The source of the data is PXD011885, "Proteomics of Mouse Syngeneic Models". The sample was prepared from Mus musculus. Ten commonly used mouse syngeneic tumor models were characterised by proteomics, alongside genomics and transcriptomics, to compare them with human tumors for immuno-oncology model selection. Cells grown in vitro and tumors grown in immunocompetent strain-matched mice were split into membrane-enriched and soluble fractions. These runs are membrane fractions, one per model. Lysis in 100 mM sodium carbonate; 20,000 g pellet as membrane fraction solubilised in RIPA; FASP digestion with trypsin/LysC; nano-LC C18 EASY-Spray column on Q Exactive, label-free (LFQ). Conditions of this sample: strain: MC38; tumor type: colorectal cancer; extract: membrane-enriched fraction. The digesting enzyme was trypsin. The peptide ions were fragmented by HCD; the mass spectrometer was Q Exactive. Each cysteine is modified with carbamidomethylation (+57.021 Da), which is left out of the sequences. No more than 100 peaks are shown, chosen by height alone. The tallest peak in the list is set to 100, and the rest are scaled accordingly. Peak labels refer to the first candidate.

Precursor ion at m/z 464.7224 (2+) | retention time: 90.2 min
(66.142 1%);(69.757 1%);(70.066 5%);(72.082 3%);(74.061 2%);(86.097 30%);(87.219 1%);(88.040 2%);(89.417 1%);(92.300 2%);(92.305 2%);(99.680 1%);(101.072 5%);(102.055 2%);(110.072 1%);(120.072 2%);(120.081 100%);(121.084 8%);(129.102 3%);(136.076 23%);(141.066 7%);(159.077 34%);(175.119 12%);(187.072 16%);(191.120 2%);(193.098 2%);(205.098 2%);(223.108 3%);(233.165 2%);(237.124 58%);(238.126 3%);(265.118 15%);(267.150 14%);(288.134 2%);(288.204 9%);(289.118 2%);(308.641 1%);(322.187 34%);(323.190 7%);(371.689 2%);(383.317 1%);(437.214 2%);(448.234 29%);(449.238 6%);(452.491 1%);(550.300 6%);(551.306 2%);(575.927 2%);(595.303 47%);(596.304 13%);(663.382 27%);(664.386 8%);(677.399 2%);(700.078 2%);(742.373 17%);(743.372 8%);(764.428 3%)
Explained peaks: 175.119 (y1), 288.204 (y2), 448.234 (y3), 595.303 (y4), 742.373 (y5), 371.689 (y5^2+), 187.072 (b2), 88.040 (a1), 159.077 (a2), 86.097 (immonium L/I), 120.081 (immonium F), 121.084 (immonium F isotope), 449.238 (y3 isotope), 596.304 (y4 isotope), 743.372 (y5 isotope)
Best hit: DAFFCLR, high, 99%
PTMs: only the fixed ones
Monoisotopic mass: 927.4273 Da
Mass error: +3.2 ppm
Neutral mass: 927.430 Da